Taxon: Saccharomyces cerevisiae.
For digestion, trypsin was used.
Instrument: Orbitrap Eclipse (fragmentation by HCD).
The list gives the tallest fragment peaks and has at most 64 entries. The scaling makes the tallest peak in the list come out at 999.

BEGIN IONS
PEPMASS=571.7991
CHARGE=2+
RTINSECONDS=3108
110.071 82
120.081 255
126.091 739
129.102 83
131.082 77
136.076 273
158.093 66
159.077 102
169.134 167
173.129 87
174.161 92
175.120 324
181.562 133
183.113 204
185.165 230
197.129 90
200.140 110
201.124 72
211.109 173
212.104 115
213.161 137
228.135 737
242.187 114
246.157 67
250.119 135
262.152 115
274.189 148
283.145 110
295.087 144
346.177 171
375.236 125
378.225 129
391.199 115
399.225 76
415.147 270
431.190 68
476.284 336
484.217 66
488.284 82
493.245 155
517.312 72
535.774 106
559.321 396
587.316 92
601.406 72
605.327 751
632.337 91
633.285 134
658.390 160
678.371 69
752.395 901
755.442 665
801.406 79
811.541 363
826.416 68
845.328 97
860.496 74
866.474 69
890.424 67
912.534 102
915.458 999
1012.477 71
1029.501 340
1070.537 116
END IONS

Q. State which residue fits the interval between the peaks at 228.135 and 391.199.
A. It works out to 163.064, which fits tyrosine (Y) (residue mass 163.063).

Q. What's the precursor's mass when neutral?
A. 1141.584 Da. Working: subtract the proton mass 1.00728 from the m/z, then multiply by 2.

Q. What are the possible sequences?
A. LNYFETISR (prob. 99%)

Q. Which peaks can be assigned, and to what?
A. 915.458 = y7, 752.395 = y6, 605.327 = y5, 228.135 = b2, 1029.501 = y8, 476.284 = y4, 175.120 = y1, 136.076 = immonium Y, 120.081 = immonium F, 183.113 = int. IS-18, 211.109 = b2-17, 375.236 = y3, 262.152 = y2, 391.199 = b3, 200.140 = a2, 587.316 = y5-18, 173.129 = int. IS-28, 201.124 = int. IS, 1012.477 = y8-17, 158.093 = y1-17

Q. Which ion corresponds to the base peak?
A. Assignment for m/z 915.458: y7, i.e. the last 7 residues (YFETISR), charge 1+.

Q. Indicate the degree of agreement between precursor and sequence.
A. Expected m/z 571.7957; deviation +6.0 ppm.